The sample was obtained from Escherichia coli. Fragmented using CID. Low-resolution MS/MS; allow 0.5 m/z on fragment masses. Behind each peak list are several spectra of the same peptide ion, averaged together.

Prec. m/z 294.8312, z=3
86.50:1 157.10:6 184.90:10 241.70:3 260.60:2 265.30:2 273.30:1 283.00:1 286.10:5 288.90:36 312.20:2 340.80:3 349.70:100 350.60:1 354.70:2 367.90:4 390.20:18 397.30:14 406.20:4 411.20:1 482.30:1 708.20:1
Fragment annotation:
184.90  b2
241.70  y4^2+
288.90  precursor-18^3+
312.20  y2
340.80  y6-18^2+
349.70  y6^2+
354.70  b7^2+
397.30  y7-18^2+
406.20  y7^2+
482.30  y4
Proposed peptides:
- ALTDAVHR (0.99)
Modifications: none
Formula: C37H63N13O12
Backbone bonds with an ion: 5 of 7
Order not shown by the fragments: T3-D4, A5-V6